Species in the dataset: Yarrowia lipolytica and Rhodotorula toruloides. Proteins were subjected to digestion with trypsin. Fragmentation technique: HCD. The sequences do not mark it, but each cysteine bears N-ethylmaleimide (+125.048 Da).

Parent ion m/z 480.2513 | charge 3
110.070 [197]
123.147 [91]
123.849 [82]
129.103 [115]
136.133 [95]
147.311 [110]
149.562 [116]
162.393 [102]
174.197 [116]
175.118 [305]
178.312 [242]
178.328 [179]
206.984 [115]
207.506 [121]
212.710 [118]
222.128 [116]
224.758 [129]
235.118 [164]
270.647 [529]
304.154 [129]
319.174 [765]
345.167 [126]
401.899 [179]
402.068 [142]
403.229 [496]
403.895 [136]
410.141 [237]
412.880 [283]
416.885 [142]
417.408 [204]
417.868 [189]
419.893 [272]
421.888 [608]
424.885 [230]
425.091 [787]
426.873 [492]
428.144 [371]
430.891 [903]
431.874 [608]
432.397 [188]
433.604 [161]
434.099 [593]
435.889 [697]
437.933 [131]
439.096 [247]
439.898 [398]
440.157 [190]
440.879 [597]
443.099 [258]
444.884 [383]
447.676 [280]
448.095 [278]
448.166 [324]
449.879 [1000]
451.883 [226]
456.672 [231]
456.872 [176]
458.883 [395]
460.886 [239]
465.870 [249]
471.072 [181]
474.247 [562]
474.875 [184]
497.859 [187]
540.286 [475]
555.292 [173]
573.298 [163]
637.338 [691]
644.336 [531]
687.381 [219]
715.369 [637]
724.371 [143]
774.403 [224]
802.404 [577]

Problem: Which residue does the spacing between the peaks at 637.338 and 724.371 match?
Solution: That is a gap of 87.033, so it matches serine (S) (residue mass 87.032).

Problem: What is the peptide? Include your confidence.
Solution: DRVTTAASPHVER, 0.99

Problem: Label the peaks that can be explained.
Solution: y1 +R at 175.12, y3 +VE at 403.23, y4 +H at 540.29, y4^2 at 270.65, y5 +P at 637.34, y5^2 at 319.17, y6 +S at 724.37, b5 at 573.30, b6 +A at 644.34, b7 +A at 715.37, b8 +S at 802.40, b5-H2O at 555.29, a8 at 774.40, precursor-H2O^3 at 474.25, immonium H at 110.07